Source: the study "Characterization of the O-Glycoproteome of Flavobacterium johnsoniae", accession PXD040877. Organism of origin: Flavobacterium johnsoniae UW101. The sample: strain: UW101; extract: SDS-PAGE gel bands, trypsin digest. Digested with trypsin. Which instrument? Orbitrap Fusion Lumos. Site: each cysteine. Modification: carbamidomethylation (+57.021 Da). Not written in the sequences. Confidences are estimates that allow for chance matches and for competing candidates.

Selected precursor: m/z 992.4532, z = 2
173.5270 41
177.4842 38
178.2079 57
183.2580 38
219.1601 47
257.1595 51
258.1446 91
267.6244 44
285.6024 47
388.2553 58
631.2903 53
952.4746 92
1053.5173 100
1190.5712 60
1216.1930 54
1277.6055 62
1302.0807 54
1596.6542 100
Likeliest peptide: ADSFTANSHTTSNFDIQK
Assignment confidence: probable
Calculated mass: 1982.8970 Da; Matched intensity: 56%; Protein: acyl-CoA oxidase (Fjoh_3394, A5FEF7); Location: 126-143; Taxon: Flavobacterium johnsoniae; Precursor neutral mass: 1982.892 Da
Annotated peaks:
173.5270 41 unassigned
177.4842 38 unassigned
178.2079 57 unassigned
183.2580 38 unassigned
219.1601 47 unassigned
257.1595 51 y2-H2O
258.1446 91 y2-NH3
267.6244 44 unassigned
285.6024 47 unassigned
388.2553 58 y3
631.2903 53 unassigned
952.4746 92 y8
1053.5173 100 y9
1190.5712 60 y10
1216.1930 54 unassigned
1277.6055 62 y11
1302.0807 54 unassigned
1596.6542 100 b15